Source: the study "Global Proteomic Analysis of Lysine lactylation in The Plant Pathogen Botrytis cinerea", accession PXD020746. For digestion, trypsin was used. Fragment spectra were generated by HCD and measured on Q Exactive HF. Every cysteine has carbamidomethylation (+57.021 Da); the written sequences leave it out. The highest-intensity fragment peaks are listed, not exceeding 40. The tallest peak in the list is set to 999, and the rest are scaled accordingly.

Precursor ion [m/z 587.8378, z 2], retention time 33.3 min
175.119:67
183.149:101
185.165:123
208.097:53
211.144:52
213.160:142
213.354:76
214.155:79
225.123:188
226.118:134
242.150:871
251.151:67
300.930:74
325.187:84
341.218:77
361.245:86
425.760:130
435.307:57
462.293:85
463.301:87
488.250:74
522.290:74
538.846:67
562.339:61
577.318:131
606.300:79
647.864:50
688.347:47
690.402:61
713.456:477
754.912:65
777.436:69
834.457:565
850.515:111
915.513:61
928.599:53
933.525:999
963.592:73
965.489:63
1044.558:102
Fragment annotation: 361.245 = y2+; 462.293 = y3+; 577.318 = y4+; 690.402 = y5+; 777.436 = y6+; 834.457 = y7+; 933.525 = y8+; 242.150 = b2+; 341.218 = b3+; 915.513 = y8-H2O+; 1044.558 = y9-NH3+; 522.290 = y9-H2O++; 225.123 = b2-NH3+; 214.155 = a2+
Sequence: LQVGSLDTK[+86.0368]K
Certainty: 0.90
Modified residues: hydroxyisobutyrylation on K9
Elemental formula: C51H91N13O18
Theoretical neutral mass: 1173.6605 Da
Backbone bonds with an ion: 7 of 9
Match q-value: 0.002
Observed mass: 1173.661 Da
Order taken from the database: L1-Q2, K9-K10